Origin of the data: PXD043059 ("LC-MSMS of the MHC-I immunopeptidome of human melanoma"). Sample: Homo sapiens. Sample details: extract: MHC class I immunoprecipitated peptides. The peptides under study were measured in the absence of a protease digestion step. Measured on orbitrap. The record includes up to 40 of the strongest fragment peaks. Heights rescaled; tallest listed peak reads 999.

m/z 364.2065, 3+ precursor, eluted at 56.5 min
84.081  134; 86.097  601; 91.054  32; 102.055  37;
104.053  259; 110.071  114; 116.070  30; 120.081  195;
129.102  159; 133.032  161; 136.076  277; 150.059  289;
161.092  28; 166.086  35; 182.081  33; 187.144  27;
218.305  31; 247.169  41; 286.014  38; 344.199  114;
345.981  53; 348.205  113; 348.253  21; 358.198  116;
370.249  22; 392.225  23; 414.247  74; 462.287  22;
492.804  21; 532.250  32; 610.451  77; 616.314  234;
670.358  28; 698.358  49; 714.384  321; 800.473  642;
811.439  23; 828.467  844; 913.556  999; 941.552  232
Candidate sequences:
  STDRRVLLM	0.98
Mods: none | Error: +1.1 ppm | Cleavages seen: 4 of 8 | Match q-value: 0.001 | Protein match: Sperm acrosome-associated protein 9 (SPACA9, Q96E40) | Location: 60-68 | Organism: Homo sapiens | Neutral mass: 1089.598 Da | Order not fixed by the main ion series: S1-R5
Identified fragments: 86.097 [imm(L/I)] | 104.053 [imm(M)] | 150.059 [y(1)] | 161.092 [a(2)] | 358.198 [b(6) 2+] | 616.314 [b(5)] | 698.358 [b(6)-NH3] | 800.473 [a(7)] | 811.439 [b(7)-NH3] | 828.467 [b(7)] | 913.556 [a(8)] | 941.552 [b(8)]